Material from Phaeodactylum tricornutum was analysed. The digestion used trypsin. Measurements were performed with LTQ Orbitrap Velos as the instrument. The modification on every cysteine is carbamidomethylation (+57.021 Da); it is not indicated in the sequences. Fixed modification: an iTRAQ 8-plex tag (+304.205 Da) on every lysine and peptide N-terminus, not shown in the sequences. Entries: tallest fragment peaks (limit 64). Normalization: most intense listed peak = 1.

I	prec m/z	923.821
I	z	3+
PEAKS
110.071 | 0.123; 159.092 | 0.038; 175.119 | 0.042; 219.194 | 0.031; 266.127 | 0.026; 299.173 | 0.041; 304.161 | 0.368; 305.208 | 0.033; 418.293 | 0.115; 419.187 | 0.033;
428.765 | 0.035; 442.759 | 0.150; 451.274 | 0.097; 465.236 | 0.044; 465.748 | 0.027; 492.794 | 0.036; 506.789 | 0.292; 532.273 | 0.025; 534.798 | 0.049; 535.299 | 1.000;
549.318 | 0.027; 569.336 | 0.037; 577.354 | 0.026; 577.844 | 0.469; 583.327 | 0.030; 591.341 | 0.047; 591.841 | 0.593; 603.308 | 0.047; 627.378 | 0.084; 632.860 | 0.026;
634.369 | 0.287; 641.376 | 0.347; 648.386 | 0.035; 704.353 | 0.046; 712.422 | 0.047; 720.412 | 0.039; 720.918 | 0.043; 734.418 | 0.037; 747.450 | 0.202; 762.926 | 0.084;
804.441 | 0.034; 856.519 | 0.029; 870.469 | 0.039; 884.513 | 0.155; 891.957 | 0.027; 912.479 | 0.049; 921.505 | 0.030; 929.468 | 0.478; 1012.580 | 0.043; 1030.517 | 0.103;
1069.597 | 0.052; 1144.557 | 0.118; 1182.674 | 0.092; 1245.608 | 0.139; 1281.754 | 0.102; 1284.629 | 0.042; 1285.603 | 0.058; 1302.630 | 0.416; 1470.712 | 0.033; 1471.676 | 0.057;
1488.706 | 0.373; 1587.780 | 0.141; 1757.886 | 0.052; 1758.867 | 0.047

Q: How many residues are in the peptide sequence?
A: 22 amino acid residues.

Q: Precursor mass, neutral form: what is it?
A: M = (m/z − 1.00728) × 3 = 2768.441 Da.

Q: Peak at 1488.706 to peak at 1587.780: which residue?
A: The two peaks differ by 99.074; this matches valine (V), residue mass 99.068.

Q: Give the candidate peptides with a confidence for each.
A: ITDLHQGIVWGTNTPQTALDER
Estimated confidence: 0.99
Close rivals: none in contention

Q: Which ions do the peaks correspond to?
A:
110.071,imm. H
159.092,imm. W
175.119,y1
299.173,int QGI
304.161,y2
418.293,b1
419.187,y3
442.759,b5^2
465.236,y8^2
506.789,b6^2
532.273,y4
535.299,b7^2
583.327,b8-NH3^2
591.841,b8^2
603.308,y5
632.860,b9-NH3^2
634.369,b3
641.376,b9^2
704.353,y6
734.418,b10^2
747.450,b4
762.926,b11^2
804.441,b12-H2O^2
856.519,a5
870.469,b13^2
884.513,b5
912.479,b14-NH3^2
929.468,y8
1012.580,b6
1030.517,y9
1069.597,b7
1144.557,y10
1182.674,b8
1245.608,y11
1281.754,b9
1284.629,y12-H2O
1285.603,y12-NH3
1302.630,y12
1470.712,y13-H2O
1471.676,y13-NH3
1488.706,y13
1587.780,y14
1757.886,y16

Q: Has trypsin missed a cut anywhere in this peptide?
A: Count: 0.

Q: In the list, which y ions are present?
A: y1, y2, y3, y4, y5, y6, y8, y9, y10, y11, y12, y13, y14 and y16.

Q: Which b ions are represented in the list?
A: b1, b3, b4, b5, b6, b7, b8, b9, b10, b11 and b13.

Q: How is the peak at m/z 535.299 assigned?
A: For m/z 535.299, the assignment is b7^2: the first 7 residues (ITDLHQG), charge 2+.